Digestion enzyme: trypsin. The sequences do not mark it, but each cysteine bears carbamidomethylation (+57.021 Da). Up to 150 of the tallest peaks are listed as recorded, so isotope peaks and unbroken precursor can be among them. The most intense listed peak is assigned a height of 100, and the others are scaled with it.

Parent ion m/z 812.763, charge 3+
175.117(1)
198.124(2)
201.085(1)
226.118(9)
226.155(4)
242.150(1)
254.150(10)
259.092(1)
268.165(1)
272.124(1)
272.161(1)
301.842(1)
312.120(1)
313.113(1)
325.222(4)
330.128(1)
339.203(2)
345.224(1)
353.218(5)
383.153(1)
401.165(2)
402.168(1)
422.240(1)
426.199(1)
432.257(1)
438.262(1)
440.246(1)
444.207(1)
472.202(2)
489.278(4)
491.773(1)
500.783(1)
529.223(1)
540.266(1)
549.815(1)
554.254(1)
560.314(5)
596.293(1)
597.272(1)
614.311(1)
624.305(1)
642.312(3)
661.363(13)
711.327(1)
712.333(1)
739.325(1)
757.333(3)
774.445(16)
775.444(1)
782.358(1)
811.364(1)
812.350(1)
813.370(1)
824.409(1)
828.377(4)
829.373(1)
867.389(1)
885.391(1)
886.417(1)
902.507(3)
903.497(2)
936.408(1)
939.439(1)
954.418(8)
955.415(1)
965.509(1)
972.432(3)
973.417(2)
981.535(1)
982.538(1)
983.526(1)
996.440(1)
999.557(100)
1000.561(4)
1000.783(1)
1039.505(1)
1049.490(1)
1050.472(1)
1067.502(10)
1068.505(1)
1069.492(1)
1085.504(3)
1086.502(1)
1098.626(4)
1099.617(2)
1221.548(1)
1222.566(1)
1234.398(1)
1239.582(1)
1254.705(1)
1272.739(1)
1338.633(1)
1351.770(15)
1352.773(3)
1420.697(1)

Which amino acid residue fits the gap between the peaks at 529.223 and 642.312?
Gap 113.089: leucine or isoleucine (L/I), residue mass 113.084.

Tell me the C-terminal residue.
Arginine [R].

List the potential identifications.
AAEEAGLDAGSIPGVVPQITAGSGIR - 99%

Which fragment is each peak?
999.557 -> y_10; 774.445 -> y_8; 1351.770 -> y_14; 661.363 -> y_7; 254.150 -> internal-PGV; 1067.502 -> b_12-H2O; 226.118 -> internal-PQ; 954.418 -> b_11-H2O; 353.218 -> internal-PGVV; 560.314 -> y_6; 1000.561 -> y_10+i; 489.278 -> y_5; 1098.626 -> y_11; 828.377 -> b_9; 757.333 -> b_8; 1352.773 -> y_14+i; 902.507 -> y_9; 1085.504 -> b_12; 642.312 -> b_7; 972.432 -> b_11; 339.203 -> internal-PQI; 472.202 -> b_5; 401.165 -> b_4; 198.124 -> internal-PQ-CO; 330.128 -> internal-AEE; 491.773 -> y_10-NH3^2; 175.117 -> y_1; 981.535 -> y_10-H2O; 1254.705 -> y_13; 885.391 -> b_10; 259.092 -> internal-EE; 1068.505 -> b_12-H2O+i; 529.223 -> b_6; 272.124 -> b_3; 739.325 -> b_8-H2O; 614.311 -> a_7; 1239.582 -> b_14; 867.389 -> b_10-H2O; 312.120 -> internal-AEE-H2O; 444.207 -> a_5; 1338.633 -> b_15; 982.538 -> y_10-H2O+i; 201.085 -> internal-AE; 775.444 -> y_8+i; 624.305 -> b_7-H2O; 549.815 -> y_11^2; 345.224 -> y_3; 955.415 -> b_11-H2O+i; 432.257 -> y_4; 1086.502 -> b_12+i; 268.165 -> internal-IPG; 383.153 -> b_4-H2O; 242.150 -> internal-QI; 829.373 -> b_9+i; 402.168 -> b_4+i

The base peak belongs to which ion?
The signal at m/z 999.557 corresponds to y_10, namely the last 10 residues (PQITAGSGIR), charge 1+.